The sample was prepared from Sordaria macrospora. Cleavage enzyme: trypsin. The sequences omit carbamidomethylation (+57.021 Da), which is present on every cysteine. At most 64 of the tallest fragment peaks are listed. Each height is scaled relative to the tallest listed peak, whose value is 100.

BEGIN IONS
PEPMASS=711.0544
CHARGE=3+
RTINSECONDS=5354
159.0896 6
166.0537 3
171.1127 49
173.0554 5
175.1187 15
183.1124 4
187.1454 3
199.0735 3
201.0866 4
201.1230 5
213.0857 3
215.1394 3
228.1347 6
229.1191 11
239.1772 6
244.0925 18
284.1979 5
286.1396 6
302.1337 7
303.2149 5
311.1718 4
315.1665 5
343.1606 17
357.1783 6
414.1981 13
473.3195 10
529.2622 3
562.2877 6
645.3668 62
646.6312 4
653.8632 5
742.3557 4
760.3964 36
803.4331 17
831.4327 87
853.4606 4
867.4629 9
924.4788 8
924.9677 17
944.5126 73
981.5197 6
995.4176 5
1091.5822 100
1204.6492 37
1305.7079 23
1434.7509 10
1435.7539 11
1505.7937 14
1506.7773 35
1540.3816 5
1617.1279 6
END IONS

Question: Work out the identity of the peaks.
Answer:
1091.5822 y(10)+
831.4327 y(8)+
944.5126 y(9)+
645.3668 y(6)+
171.1127 b(2)+
760.3964 y(7)+
1305.7079 y(12)+
244.0925 DGA internal
343.1606 DGAV internal
175.1187 y(1)+
1505.7937 y(14)+
229.1191 LD internal
1435.7539 y(13)+ isotope
473.3195 y(4)+
1434.7509 y(13)+
924.4788 y(18)++
302.1337 AET internal
357.1783 LDGA internal
228.1347 GAV internal
286.1396 LDG internal
284.1979 b(3)+
201.1230 LD-CO internal
173.0554 DG internal
303.2149 y(2)+
201.0866 AE internal
215.1394 TL internal
187.1454 TL-CO internal

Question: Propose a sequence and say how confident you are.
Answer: GLLDGAVAETLFIADGDAVKR (confidence 99%)